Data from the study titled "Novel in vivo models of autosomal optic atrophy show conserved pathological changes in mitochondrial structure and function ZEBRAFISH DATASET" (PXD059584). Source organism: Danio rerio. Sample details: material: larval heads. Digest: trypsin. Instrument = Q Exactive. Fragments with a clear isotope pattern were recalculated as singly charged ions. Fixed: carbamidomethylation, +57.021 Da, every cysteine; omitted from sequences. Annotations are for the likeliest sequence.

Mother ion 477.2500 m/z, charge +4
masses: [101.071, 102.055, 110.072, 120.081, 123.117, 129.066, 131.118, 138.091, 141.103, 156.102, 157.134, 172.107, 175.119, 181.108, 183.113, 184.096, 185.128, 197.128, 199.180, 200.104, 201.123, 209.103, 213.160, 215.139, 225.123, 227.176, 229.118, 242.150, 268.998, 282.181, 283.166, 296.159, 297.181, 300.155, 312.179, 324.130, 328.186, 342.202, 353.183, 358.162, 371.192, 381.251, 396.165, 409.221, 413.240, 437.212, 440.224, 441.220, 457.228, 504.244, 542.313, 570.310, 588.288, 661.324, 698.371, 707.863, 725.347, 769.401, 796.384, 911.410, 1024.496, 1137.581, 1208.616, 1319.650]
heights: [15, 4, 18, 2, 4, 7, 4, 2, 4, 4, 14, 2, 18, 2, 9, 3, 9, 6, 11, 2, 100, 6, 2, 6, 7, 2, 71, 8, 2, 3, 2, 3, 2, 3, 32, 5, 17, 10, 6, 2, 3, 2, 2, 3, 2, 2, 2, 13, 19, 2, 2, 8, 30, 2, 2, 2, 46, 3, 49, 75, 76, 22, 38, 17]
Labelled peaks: 101.071 is imm. Q, 102.055 is imm. E, 110.072 is imm. H, 120.081 is imm. F, 157.134 is int. AL-CO, 172.107 is int. QA-CO, 175.119 is y(1), 181.108 is int. AH-CO, 185.128 is int. AL, 199.180 is int. LI-CO, 200.104 is int. QA, 201.123 is a(2), 209.103 is int. AH, 213.160 is int. LV, 227.176 is int. LI, 229.118 is b(2), 242.150 is int. LQ, 300.155 is int. IDA, 312.179 is y(2), 324.130 is int. DAH, 328.186 is b(3), 342.202 is int. LVE, 353.183 is int. ELQ-H2O, 371.192 is int. ELQ, 413.240 is int. ALID, 437.212 is int. IDAH, 441.220 is y(3), 457.228 is b(4), 570.310 is b(5), 588.288 is y(4), 698.371 is b(6), 725.347 is y(5), 769.401 is b(7), 796.384 is y(6), 911.410 is y(7), 1024.496 is y(8), 1137.581 is y(9), 1208.616 is y(10), 1319.650 is y(11)-NH3
Best hit: DLVELQALIDAHFEHR (confidence 0.99)
PTMs: none | Elemental formula: C85H132N24O26 | Mass error: -1.9 ppm | Matched intensity: 90% | Bonds covered: 14 of 15 | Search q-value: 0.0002 | Protein match: Troponin T type 3b (Skeletal, fast) isoform X2 (tnnt3b, A0AB32TXX1) | Protein's organism: Danio rerio | Measured neutral mass: 1904.971 Da | Residues the ladder does not order: D1-L2